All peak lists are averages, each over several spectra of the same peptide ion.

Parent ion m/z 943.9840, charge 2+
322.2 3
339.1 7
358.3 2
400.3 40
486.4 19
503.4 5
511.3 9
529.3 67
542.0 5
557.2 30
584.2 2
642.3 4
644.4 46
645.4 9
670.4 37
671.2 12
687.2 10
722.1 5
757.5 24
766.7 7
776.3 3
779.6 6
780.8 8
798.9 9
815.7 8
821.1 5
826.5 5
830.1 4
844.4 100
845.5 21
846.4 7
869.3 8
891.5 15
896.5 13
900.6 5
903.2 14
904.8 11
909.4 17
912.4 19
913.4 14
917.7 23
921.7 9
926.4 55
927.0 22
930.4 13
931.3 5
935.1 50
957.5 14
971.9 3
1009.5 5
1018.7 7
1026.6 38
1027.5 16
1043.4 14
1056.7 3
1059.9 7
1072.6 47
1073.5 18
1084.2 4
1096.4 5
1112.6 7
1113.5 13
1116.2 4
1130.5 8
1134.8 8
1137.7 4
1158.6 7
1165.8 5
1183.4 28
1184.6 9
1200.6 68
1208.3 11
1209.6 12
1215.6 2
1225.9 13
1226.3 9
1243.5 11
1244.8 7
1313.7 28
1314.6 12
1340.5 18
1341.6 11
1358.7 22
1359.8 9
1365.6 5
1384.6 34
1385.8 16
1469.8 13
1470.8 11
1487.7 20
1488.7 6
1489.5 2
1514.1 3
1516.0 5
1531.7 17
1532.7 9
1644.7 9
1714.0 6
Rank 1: QNLFAIQDISLDEPQR
Confidence in the match: secure, 99%
Mods: none
Chemical formula: C82H131N23O28
Monoisotopic mass: 1885.9534 Da
Explained intensity: 67%
From protein: Probable nucleolar complex protein 14 (nop14, O43051)
Location: 628-643
Protein's organism: Schizosaccharomyces pombe
Ion assignments: 339.1: b3-NH3 | 400.3: y3 | 486.4: b4-NH3 | 503.4: b4 | 511.3: y4-H2O | 529.3: y4 | 557.2: b5-NH3 | 644.4: y5 | 645.4: y5 isotope | 670.4: b6-NH3 | 687.2: b6 | 757.5: y6 | 766.7: y13++ | 815.7: b7 | 826.5: y7-H2O | 844.4: y7 | 845.5: y7 isotope | 912.4: b8-H2O | 913.4: b8-H2O isotope | 930.4: b8 | 931.3: b8 isotope | 935.1: precursor-H2O++ | 957.5: y8 | 1026.6: b9-NH3 | 1027.5: b9-NH3 isotope | 1043.4: b9 | 1072.6: y9 | 1073.5: y9 isotope | 1112.6: b10-H2O | 1113.5: b10-NH3 | 1130.5: b10 | 1200.6: y10 | 1215.6: a11 | 1243.5: b11 | 1313.7: y11 | 1314.6: y11 isotope | 1358.7: b12 | 1359.8: b12 isotope | 1384.6: y12 | 1469.8: b13-H2O | 1470.8: b13-H2O isotope | 1487.7: b13 | 1488.7: b13 isotope | 1531.7: y13 | 1532.7: y13 isotope | 1644.7: y14

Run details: Organism(s): Schizosaccharomyces pombe. The experiment used CID for fragmentation. Low-resolution MS/MS; allow 0.5 m/z on fragment masses.